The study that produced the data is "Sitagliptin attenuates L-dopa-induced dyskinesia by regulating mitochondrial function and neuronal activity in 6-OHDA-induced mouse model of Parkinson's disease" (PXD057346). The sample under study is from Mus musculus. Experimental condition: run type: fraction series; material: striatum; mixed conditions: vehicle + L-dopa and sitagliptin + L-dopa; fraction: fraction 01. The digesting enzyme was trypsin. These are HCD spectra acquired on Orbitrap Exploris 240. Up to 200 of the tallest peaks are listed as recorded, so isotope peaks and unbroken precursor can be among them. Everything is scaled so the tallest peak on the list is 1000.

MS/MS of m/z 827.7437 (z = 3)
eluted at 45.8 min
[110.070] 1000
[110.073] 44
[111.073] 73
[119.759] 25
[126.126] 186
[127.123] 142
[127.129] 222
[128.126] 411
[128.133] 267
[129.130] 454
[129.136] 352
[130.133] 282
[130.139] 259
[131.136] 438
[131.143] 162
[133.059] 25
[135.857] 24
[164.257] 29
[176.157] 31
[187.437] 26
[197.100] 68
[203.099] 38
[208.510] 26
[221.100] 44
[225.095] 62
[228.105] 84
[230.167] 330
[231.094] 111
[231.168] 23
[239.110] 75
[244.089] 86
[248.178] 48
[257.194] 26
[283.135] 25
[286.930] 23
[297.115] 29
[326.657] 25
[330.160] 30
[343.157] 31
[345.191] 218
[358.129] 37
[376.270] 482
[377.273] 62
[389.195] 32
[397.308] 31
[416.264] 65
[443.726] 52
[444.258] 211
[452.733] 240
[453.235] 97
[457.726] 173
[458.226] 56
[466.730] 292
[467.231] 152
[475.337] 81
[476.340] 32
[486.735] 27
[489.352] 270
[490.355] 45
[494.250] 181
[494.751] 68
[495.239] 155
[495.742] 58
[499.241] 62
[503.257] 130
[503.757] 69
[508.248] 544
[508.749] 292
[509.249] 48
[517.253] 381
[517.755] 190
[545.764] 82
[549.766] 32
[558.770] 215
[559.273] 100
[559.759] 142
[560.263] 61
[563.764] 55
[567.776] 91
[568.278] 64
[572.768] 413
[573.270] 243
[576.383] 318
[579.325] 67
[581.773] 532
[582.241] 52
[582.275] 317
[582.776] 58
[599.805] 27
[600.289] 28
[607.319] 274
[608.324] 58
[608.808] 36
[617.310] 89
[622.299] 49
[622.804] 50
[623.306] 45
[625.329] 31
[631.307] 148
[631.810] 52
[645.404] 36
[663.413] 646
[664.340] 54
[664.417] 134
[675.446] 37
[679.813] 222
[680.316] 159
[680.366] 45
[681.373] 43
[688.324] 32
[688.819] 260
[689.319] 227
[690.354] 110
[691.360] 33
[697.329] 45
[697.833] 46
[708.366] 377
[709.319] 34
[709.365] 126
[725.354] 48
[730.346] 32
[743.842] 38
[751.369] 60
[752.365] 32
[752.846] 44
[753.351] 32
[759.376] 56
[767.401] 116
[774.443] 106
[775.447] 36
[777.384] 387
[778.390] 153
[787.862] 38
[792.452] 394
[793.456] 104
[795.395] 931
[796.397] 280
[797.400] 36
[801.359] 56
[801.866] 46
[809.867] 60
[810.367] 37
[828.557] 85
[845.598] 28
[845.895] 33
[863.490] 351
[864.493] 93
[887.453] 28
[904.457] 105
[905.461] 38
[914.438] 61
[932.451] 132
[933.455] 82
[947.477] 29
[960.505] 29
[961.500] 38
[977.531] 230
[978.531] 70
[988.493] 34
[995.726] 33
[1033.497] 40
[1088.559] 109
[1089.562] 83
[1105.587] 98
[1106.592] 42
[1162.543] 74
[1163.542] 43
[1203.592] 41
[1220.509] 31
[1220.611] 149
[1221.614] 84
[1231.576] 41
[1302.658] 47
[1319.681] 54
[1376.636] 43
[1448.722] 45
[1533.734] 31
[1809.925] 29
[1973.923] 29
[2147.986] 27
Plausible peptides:
  (+229.16)-DVYTSHTEVDQNAESSLK(+229.16)	99%
Modifications: a TMT 6/10/11-plex tag on the N-terminus and a TMT 6/10/11-plex tag on K18
Formula: C100[13C]8H171N25[15N]2O39
Error: -13.8 ppm
Source protein: Trimethylguanosine synthase (Tgs1, Q923W1)
Observed mass: 2480.209 Da
Order not fixed by the main ion series: none
Fragment assignments: 110.070 [imm H] | 795.395 [b5] | 663.413 [y4] | 508.248 [b7-H2O++] | 581.773 [b8++] | 376.270 [y1] | 129.130 [reporter] | 131.136 [reporter] | 572.768 [b8-H2O++] | 128.126 [reporter] | 792.452 [y5] | 777.384 [b5-H2O] | 517.253 [b7++] | 708.366 [b4] | 129.136 [reporter] | 863.490 [y6] | 230.167 [cleaved tag] | 576.383 [y3] | 582.275 [b8++ iso1] | 508.749 [b7-H2O++ iso1] | 466.730 [b6++] | 130.133 [reporter] | 796.397 [b5 iso1] | 607.319 [b3] | 489.352 [y2] | 128.133 [reporter] | 688.819 [b10++] | 130.139 [reporter] | 573.270 [b8-H2O++ iso1] | 977.531 [y7] | 689.319 [b10++ iso1] | 127.129 [reporter] | 679.813 [b10-H2O++] | 345.191 [b1] | 444.258 [b2] | 517.755 [b7++ iso1] | 126.126 [reporter] | 457.726 [b6-H2O++] | 131.143 [reporter] | 680.316 [b10-H2O++ iso1] | 778.390 [b5-H2O iso1] | 467.231 [b6++ iso1] | 1220.611 [y9] | 631.307 [b9++] | 127.123 [reporter] | 664.417 [y4 iso1] | 932.451 [b6] | 709.365 [b4 iso1] | 767.401 [a5] | 231.094 [internal TE] | 690.354 [b4-H2O] | 1088.559 [y8-NH3] | 774.443 [y5-H2O] | 904.457 [a6] | 793.456 [y5 iso1] | 1105.587 [y8] | 864.493 [y6 iso1] | 244.089 [internal DQ] | 1221.614 [y9 iso1] | 1089.562 [y8-NH3 iso1] | 933.455 [b6 iso1] | 239.110 [internal HT] | 1162.543 [b8] | 111.073 [imm H iso1] | 978.531 [y7 iso1] | 197.100 [internal SH-CO] | 579.325 [a3] | 416.264 [a2] | 377.273 [y1 iso1] | 225.095 [internal SH] | 914.438 [b6-H2O] | 809.867 [b12++] | 582.776 [b8++ iso2] | 608.324 [b3 iso1] | 458.226 [b6-H2O++ iso1] | 801.359 [b12-NH3++] | 1319.681 [y10] | 631.810 [b9++ iso1] | 622.804 [b9-H2O++ iso1] | 622.299 [b9-H2O++] | 509.249 [b7-H2O++ iso2] | 1302.658 [y10-NH3] | 801.866 [b12-NH3++ iso1] | 490.355 [y2 iso1] | 623.306 [b9-H2O++ iso2] | 1448.722 [y11] | 221.100 [internal HT-H2O] | 752.846 [b11++] | 1376.636 [b10] | 1163.542 [b8 iso1] | 1106.592 [y8 iso1] | 1203.592 [y9-NH3] | 1033.497 [b7] | 743.842 [b11-H2O++] | 905.461 [a6 iso1] | 203.099 [internal TE-CO] | 358.129 [internal DQN] | 810.367 [b12++ iso1] | 645.404 [y4-H2O] | 797.400 [b5 iso2] | 775.447 [y5-H2O iso1] | 691.360 [b4-H2O iso1] | 753.351 [b11++ iso1] | 343.157 [internal VDQ] | 330.160 [internal TEV] | 960.505 [y7-NH3] | 231.168 [cleaved tag iso1]